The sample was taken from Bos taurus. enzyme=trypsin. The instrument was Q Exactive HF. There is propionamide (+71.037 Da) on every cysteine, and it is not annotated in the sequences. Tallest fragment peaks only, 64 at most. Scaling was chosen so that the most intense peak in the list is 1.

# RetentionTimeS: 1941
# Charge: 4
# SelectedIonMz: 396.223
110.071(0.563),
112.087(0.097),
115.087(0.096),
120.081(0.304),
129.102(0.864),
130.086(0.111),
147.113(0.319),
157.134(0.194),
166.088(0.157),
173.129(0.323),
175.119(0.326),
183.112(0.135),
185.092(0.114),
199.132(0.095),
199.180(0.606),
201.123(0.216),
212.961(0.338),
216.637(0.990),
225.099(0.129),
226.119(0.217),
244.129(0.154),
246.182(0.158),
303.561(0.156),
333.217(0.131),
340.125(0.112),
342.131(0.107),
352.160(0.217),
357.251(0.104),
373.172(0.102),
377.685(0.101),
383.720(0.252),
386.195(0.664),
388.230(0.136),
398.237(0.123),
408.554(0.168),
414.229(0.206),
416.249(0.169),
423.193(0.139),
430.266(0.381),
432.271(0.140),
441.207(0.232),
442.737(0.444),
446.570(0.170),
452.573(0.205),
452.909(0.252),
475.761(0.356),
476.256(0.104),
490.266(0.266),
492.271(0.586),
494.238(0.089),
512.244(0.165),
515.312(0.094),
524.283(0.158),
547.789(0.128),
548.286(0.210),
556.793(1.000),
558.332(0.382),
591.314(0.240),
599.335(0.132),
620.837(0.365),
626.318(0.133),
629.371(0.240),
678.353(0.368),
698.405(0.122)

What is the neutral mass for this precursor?
Neutral mass: 1580.863 Da; formula: (m/z − 1.00728) × 4.

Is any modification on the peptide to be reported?
No, none to report.

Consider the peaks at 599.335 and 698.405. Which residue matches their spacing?
Measured gap 99.070 versus residue mass 99.068: a match to valine (V).

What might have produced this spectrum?
LIDKEVISHDTRR
Match probability: 99%
Other contenders: none in contention

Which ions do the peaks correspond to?
110.071 H immonium
112.087 R-NH3 immonium
173.129 internal IS-CO
175.119 y1
183.112 internal IS-H2O
199.180 a2
201.123 internal IS
216.637 y3^2
225.099 internal SH
244.129 internal DK
340.125 internal SHD
373.172 internal DKE
377.685 y6-NH3^2
386.195 y6^2
414.229 y10^3
432.271 y3
442.737 y7^2
452.573 y11^3
452.909 y11^3 M+1
490.266 y12^3
492.271 y8^2
547.789 y9-H2O^2
556.793 y9^2
599.335 b5
620.837 y10^2
678.353 y11^2
698.405 b6

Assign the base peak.
m/z 556.793 is labelled y9^2, which refers to the last 9 residues (EVISHDTRR), charge 2+.

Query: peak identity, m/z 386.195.
m/z 386.195 represents y6^2, namely the last 6 residues (SHDTRR), charge 2+.

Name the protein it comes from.
NADH-cytochrome b5 reductase 3 (CYB5R3, P07514), residues 47 to 59.